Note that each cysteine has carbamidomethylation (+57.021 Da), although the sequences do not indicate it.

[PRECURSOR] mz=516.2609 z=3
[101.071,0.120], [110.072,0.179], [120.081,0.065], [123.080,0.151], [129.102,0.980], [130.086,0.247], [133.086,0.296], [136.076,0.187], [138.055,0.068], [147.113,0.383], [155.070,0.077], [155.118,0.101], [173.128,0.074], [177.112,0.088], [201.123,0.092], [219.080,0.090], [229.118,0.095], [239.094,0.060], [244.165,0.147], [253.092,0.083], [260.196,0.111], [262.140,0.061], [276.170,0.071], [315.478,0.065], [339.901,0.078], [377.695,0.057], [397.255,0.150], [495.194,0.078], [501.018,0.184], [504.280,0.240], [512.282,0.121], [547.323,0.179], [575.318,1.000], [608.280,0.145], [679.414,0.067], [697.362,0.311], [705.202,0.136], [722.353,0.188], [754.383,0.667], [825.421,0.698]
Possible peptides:
1. KFDIAM(+15.99)AGGQDHLK (confidence 0.99)
Formula: C67H107N19O21S
Precursor mass error: -0.1 ppm
Intensity explained: 75%
Backbone bonds with an ion: 10 of 13
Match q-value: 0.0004
Protein: Soluble hydrogenase 42 kD subunit (sll1559, P74281)
Observed mass: 1545.761 Da
Residues whose order the peaks leave open: K1-F2, D3-I4, G9-Q10
Fragment annotation:
[101.071,0.120] [imm(Q)], [110.072,0.179] [imm(H)], [120.081,0.065] [imm(F)], [123.080,0.151] [unassigned], [129.102,0.980] [y1-H2O], [130.086,0.247] [y1-NH3], [133.086,0.296] [unassigned], [136.076,0.187] [unassigned], [138.055,0.068] [unassigned], [147.113,0.383] [y1], [155.070,0.077] [unassigned], [155.118,0.101] [unassigned], [173.128,0.074] [unassigned], [177.112,0.088] [unassigned], [201.123,0.092] [int DI-CO], [219.080,0.090] [int AM(+15.99)], [229.118,0.095] [int DI], [239.094,0.060] [unassigned], [244.165,0.147] [unassigned], [253.092,0.083] [int DH], [260.196,0.111] [y2], [262.140,0.061] [unassigned], [276.170,0.071] [b2], [315.478,0.065] [unassigned], [339.901,0.078] [unassigned], [377.695,0.057] [y7²⁺], [397.255,0.150] [y3], [495.194,0.078] [unassigned], [501.018,0.184] [unassigned], [504.280,0.240] [b4], [512.282,0.121] [y4], [547.323,0.179] [a5], [575.318,1.000] [b5], [608.280,0.145] [unassigned], [679.414,0.067] [unassigned], [697.362,0.311] [y6], [705.202,0.136] [unassigned], [722.353,0.188] [b6], [754.383,0.667] [y7], [825.421,0.698] [y8]

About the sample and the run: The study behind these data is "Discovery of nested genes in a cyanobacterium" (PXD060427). Sampled organism(s): Synechocystis sp. PCC 6803. Conditions of this sample: strain: PCC 6803; material: cells; genotype: wild type with plasmid pVZ322S expressing Chr1_116115-3xFLAG; treatment: bait: Chr1_116115-3xFLAG; time: 24 h after rhamnose induction; medium: CD medium (high-density cultivation); extract: anti-FLAG co-immunoprecipitation eluate. The protein sample was treated with trypsin for digestion. The mass spectrometer was Q Exactive HF. Multiply charged fragments may be listed at their singly charged m/z, since the data were charge-deconvoluted.